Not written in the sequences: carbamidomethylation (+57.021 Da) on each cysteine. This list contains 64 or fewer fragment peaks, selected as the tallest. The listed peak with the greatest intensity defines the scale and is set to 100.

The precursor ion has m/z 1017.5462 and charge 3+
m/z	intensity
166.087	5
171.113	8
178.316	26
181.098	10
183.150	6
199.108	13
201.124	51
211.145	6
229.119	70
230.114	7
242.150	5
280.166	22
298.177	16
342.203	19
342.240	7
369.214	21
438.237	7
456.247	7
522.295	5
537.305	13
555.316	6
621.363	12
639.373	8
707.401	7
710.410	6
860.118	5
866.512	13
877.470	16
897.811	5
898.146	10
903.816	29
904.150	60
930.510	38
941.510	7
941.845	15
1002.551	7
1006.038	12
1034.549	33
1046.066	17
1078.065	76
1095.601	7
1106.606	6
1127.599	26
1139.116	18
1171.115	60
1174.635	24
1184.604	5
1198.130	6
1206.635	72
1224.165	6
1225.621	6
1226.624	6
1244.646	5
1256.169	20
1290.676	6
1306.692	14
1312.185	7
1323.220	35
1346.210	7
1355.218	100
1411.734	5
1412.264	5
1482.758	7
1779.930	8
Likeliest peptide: DILPTVASVSGGSLPQDRVIDGRDLM[Oxidation]PLL
Chance of being right: 0.98
Modified residues: oxidation on M26
Chemical formula: C132H224N36O44S
Calculated mass: 3049.6118 Da
Precursor error: +1.6 ppm
Backbone bonds with an ion: 14 of 28
Order not shown by the fragments: D1-I2, G12-L14, P15-D17, R18-D21, G22-M26, P27-L29
Ion assignments:
171.113	internal VA
181.098	internal PT-18
183.150	internal LP-28
199.108	internal PT
201.124	a2
211.145	internal LP
229.119	b2
280.166	internal PTV-18
298.177	internal PTV
342.203	b3
342.240	y3
369.214	internal PTVA
456.247	internal PTVAS
522.295	b5-18
555.316	internal PTVASV
621.363	b6-18
639.373	b6
707.401	y12^2
710.410	b7
866.512	y8-64
877.470	y15^2
903.816	y26^3
904.150	y26^3 M+1
930.510	y8
941.510	y27^3
941.845	y27^3 M+1
1002.551	y19-64^2
1006.038	y18^2
1034.549	y19^2
1046.066	y20-64^2
1078.065	y20^2
1095.601	y21-64^2
1127.599	y21^2
1139.116	y22-64^2
1171.115	y22^2
1174.635	y23-64^2
1198.130	y23-17^2
1206.635	y23^2
1224.165	y24-64^2
1256.169	y24^2
1306.692	y25^2

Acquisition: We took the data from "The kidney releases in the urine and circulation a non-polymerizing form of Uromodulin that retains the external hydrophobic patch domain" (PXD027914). This sample is of Homo sapiens origin. The sample: method: Orbitrap Fusion Lumos, chymotrypsin digest, EThcD. The digesting enzyme was chymotrypsin. Fragmentation mode: HCD.